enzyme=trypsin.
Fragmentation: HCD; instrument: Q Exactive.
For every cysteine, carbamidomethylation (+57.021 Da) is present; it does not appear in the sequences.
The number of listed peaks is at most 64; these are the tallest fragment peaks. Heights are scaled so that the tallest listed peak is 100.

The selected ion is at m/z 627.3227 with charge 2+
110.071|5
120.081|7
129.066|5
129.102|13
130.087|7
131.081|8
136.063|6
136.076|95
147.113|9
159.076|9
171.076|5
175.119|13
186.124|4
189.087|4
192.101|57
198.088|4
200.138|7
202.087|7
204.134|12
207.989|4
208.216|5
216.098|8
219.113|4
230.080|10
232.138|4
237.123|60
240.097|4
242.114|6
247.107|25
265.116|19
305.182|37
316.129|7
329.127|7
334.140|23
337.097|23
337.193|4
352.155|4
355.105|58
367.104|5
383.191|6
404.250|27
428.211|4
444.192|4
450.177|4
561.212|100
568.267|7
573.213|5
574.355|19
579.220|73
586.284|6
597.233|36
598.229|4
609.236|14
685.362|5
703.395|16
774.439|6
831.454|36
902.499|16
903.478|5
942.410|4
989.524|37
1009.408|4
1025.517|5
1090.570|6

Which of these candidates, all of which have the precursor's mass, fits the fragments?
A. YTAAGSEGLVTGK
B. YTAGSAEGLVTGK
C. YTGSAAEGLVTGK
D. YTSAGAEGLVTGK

YTSAGAEGLVTGK, labeled D. Matched b and y fragment ions: 9 for A, 10 for B, 10 for C and 13 for D.

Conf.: 99%
Labelled peaks: [(136.08, "imm Y"), (237.12, "a2"), (989.52, "y11"), (305.18, "y3"), (831.45, "y9"), (404.25, "y4"), (247.11, "b2-H2O"), (334.14, "b3-H2O"), (574.36, "y6"), (265.12, "b2"), (703.40, "y7"), (902.50, "y10"), (129.10, "y1-H2O"), (204.13, "y2"), (159.08, "int. SA"), (147.11, "y1"), (216.10, "int. SAG"), (131.08, "int. SA-CO"), (130.09, "y1-NH3"), (774.44, "y8"), (1090.57, "y12"), (171.08, "int. TS-H2O"), (129.07, "int. AG"), (198.09, "int. SAG-H2O"), (189.09, "int. TS"), (186.12, "y2-H2O"), (352.16, "b3")]